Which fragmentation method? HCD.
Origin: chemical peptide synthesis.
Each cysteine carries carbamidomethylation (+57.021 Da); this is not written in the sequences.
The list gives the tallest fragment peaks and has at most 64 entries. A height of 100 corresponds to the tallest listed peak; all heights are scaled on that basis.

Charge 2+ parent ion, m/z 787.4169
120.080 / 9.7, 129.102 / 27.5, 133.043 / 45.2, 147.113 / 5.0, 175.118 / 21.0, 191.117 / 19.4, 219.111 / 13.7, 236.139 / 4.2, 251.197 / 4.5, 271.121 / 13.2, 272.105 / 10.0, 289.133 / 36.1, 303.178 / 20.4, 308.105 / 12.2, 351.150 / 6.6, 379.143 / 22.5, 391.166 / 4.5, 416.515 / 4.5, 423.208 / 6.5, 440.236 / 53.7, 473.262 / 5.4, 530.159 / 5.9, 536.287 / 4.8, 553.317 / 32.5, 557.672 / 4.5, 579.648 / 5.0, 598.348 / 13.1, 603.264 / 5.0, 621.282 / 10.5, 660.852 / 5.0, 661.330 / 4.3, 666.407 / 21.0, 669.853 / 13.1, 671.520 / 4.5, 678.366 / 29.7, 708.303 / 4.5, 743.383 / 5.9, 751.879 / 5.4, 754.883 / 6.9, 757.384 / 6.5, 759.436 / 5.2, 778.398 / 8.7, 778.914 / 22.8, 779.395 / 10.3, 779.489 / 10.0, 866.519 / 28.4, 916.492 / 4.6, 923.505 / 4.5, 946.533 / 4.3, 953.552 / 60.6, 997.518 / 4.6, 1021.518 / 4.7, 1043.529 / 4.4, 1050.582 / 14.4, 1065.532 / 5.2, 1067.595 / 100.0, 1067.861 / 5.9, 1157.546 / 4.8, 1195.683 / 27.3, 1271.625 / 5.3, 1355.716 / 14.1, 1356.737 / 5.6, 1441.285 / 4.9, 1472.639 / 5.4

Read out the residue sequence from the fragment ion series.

Precursor: m/z 787.4169; charge: 2+; neutral mass: 1572.819 Da.

Take water plus a proton (19.018) as the start and read the y series from the C-terminus:
y1 175.118: +156.100 = R
y2 303.178: +128.060 = Q
y3 440.236: +137.058 = H
y4 553.317: +113.081 = L/I
y5 666.407: +113.090 = L/I
y6 779.489: +113.082 = L/I
y7 866.519: +87.030 = S
y8 953.552: +87.033 = S
y9 1067.595: +114.043 = N
y10 1195.683: +128.088 = K
y11 1355.716: +160.033 = C(+57.02)
Step from the final y ion to the whole peptide (MH+): 218.11 = a gap that could be A + F

b series | from N-terminus | start H+ (1.007):
b2 219.111: +218.104 = a gap that could be A + F
b3 379.143: +160.032 = C(+57.02)
b5 621.282: +242.139 = a gap that could be E + L/I, or K + N
b6 708.303: +87.021 = S
b? 1021.518: +313.215 = unidentified residues

The steps fix (218.104 Da)CKNSSLLLHQR, where a mass stands for residues that they leave open. L is written for L/I.

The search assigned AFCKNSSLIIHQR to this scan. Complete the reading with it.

- AF: calculated 218.106, observed 218.104
Calculated mass 1572.819 Da; observed 1572.819 Da.

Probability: 0.99
Peak labels: 1067.595 (y9+), 953.552 (y8+), 440.236 (y3+), 133.043 (C(cam) immonium), 289.133 (CK internal), 553.317 (y4+), 678.366 (y11++), 866.519 (y7+), 1195.683 (y10+), 778.914 (parent-NH3++), 379.143 (b3+), 666.407 (y5+), 175.118 (y1+), 303.178 (y2+), 191.117 (a2+), 1050.582 (y9-NH3+), 1355.716 (y11+), 219.111 (b2+), 598.348 (y10++), 669.853 (y11-NH3++), 308.105 (FC internal), 621.282 (b5+), 779.489 (y6+), 120.080 (F immonium), 351.150 (a3+), 423.208 (y3-NH3+), 743.383 (y12-NH3++), 603.264 (b5-H2O+), 536.287 (y4-NH3+), 1021.518 (b9+), 708.303 (b6+)